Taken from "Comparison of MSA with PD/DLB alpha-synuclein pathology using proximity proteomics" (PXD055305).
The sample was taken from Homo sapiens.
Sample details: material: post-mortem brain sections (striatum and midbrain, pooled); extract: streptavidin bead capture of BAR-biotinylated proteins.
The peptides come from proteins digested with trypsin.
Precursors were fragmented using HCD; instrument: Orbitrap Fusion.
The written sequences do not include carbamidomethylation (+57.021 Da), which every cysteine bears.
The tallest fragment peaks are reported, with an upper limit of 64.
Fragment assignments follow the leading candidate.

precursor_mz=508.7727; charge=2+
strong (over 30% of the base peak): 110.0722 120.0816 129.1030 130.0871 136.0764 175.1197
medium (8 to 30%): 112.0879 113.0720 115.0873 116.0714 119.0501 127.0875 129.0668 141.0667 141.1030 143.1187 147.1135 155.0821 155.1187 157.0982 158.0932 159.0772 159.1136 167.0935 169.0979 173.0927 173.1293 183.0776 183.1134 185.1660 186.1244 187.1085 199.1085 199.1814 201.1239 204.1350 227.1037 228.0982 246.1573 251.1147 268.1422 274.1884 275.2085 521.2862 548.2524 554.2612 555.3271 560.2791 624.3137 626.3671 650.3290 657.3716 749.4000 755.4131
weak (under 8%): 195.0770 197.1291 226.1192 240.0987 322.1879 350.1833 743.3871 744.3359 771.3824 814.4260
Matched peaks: y1 +R 175.1197, y2 +A 246.1573, y4 +QF 521.2862, y5 +E 650.3290, y6 +V 749.4000, b2 +[-17.0265]-QR 268.1422, b5 +VEQ 624.3137, b6 +F 771.3824, y1-NH3 158.0932, b2-NH3 251.1147, b3-NH3 350.1833, a6 743.3871, imm. R-NH3 112.0879, imm. F 120.0816
Candidate: [-17.0265]-QRVEQFAR (confidence 99%)
Mods: cyclisation to pyroglutamate on the N-terminus
Chemical formula: C44H69N15O13
Intensity explained: 24%
Species: Homo sapiens
Order not fixed by the main ion series: Q1-R2